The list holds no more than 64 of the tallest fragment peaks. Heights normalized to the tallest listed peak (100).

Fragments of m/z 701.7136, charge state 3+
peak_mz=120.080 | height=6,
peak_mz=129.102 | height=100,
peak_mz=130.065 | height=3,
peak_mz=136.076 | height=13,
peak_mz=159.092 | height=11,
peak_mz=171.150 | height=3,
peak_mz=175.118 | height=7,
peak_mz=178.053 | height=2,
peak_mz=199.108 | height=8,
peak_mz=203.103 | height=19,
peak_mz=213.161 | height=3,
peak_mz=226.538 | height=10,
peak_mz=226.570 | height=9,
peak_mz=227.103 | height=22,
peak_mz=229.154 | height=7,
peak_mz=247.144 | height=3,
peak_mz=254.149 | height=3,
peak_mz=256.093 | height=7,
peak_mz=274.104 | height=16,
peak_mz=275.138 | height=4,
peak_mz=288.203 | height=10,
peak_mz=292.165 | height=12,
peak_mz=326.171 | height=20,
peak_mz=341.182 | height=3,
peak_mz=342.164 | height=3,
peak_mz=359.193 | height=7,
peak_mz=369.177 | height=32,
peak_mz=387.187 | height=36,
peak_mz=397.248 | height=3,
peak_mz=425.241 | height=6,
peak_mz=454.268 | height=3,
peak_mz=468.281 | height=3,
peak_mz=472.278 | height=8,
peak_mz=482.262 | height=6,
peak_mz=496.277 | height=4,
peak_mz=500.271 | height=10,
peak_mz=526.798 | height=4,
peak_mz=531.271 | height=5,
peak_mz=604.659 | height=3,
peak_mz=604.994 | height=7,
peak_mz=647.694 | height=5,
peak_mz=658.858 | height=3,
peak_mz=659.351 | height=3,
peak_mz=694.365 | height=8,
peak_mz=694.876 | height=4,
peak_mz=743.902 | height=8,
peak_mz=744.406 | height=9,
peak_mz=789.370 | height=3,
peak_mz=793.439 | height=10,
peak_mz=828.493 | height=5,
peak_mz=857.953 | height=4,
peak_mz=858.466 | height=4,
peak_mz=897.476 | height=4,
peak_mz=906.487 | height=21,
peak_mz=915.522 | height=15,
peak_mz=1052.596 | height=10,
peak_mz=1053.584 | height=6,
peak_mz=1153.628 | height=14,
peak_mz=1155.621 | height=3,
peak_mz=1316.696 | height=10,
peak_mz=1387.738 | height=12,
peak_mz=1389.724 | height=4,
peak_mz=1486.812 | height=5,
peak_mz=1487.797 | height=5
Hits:
  YKPEVVAYTHSQGLLELR (confident, 99%)
Elemental formula: C96H151N25O28
Error: +1.4 ppm
Intensity explained: 37%
Cleavages seen: 12 of 17
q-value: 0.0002
Protein: Aminotransferase (CBS1_05355, A0ABX5QRW2)
Species: Fervidobacterium changbaicum
Residues the ladder does not order: Y1-K2, Q12-E16
What each peak is: 175.118 -> y1, 288.203 -> y2, 828.493 -> y7, 915.522 -> y8, 1052.596 -> y9, 526.798 -> y9++, 1153.628 -> y10, 1316.696 -> y11, 658.858 -> y11++, 1387.738 -> y12, 694.365 -> y12++, 1486.812 -> y13, 743.902 -> y13++, 793.439 -> y14++, 857.953 -> y15++, 906.487 -> y16++, 604.659 -> y16+++, 292.165 -> b2, 897.476 -> y16-H2O++, 275.138 -> b2-NH3, 326.171 -> internal-PEV, 425.241 -> internal-PEVV, 454.268 -> internal-KPEV, 496.277 -> internal-PEVVA, 136.076 -> imm Y, 744.406 -> y13++ isotope

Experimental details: Species sampled: Fervidobacterium changbaicum. Conditions of this sample: strain: CBS-1; genome: CP026721. Protein cleavage by trypsin. Data were collected on Orbitrap Exploris 480.